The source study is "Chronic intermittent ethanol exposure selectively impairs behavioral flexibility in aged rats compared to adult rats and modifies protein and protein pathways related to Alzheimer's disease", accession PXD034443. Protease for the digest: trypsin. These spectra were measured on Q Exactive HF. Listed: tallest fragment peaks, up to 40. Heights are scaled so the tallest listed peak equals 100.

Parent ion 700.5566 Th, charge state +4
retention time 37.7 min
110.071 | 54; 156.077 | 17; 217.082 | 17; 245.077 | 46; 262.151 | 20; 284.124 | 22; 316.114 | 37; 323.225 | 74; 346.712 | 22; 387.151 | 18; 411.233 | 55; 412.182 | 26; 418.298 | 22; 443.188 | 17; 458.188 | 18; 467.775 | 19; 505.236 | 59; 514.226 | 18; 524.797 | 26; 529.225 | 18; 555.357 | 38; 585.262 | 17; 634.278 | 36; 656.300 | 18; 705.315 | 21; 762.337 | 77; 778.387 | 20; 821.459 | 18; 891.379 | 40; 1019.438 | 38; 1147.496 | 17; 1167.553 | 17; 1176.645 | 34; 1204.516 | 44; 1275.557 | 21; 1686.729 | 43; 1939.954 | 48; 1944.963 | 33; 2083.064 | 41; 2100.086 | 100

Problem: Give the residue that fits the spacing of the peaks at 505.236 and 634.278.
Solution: It works out to 129.042, which fits glutamate (E) (residue mass 129.043).

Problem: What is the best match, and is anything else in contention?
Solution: DEAAAAAGGDAAAAPGEQAGGAGAEGAEGGESR
ID confidence: 99%

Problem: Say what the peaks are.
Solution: 262.151 y2+; 505.236 y5+; 634.278 y6+; 705.315 y7+; 762.337 y8+; 891.379 y9+; 1019.438 y11+; 1147.496 y13+; 1204.516 y14+; 1275.557 y15+; 1686.729 y19+; 245.077 b2+; 316.114 b3+; 387.151 b4+; 458.188 b5+; 529.225 b6+; 217.082 a2+; 284.124 internal-PGE; 412.182 internal-PGEQ

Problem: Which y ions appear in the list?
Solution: y2, y5, y6, y7, y8, y9, y11, y13, y14, y15 and y19.

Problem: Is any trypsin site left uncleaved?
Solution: Zero.

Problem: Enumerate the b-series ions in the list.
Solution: b2, b3, b4, b5 and b6.

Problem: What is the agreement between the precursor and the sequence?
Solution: Theoretical m/z 700.5567; mass error -0.1 ppm.